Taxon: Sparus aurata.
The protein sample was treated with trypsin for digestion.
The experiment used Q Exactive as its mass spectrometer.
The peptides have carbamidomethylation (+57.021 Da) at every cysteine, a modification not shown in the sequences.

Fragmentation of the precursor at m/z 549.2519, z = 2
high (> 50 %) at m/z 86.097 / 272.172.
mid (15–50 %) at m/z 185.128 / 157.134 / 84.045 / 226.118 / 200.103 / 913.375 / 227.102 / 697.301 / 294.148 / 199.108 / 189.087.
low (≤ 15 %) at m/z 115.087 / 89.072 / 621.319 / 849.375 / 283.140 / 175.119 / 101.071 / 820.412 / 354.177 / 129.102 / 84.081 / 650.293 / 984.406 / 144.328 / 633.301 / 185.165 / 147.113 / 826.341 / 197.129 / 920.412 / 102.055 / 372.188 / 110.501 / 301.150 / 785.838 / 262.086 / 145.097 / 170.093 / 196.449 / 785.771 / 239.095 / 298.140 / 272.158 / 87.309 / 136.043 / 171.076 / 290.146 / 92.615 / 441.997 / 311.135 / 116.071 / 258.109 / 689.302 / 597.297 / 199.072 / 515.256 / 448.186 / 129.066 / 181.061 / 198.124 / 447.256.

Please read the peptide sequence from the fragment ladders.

Precursor m/z 549.2519, charge 2+, neutral mass 1096.489 Da.

y series, read from the C-terminus, beginning at water plus a proton (19.018):
y1 147.113: +128.095 = K
y2 294.148: +147.035 = M(+15.99)
y? 697.301: +403.153 = a gap, left open
y? 826.341: +129.040 = E
y? 913.375: +87.034 = S
y? 984.406: +71.031 = A
Delta (MH+ - last y): 113.09 = L/I

b ladder, read from the N-terminal end, beginning with a proton (1.007):
b2 185.128: +184.121 = possibly A + L/I (order not shown)
b3 272.158: +87.030 = S

Putting the steps together: LASE<403.153>M[Oxidation]K. This is not a full sequence. L = Leu or Ile.

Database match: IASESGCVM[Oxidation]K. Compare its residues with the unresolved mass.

SGC[Carbamidomethyl]V weighs 403.153, for the gap of 403.153.
Calculated mass 1096.489 Da; observed 1096.489 Da.

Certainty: 99%
Annotated peaks: 147.113 [y1], 294.148 [y2], 697.301 [y6], 826.341 [y7], 913.375 [y8], 984.406 [y9], 185.128 [b2], 272.158 [b3], 129.102 [y1-H2O], 633.301 [y6-CH4SO], 849.375 [y8-CH4SO], 448.186 [y8-H2O 2+], 920.412 [y9-CH4SO], 157.134 [a2], 84.045 [imm(E-H2O)], 84.081 [imm(K-NH3)], 86.097 [imm(L/I)], 102.055 [imm(E)]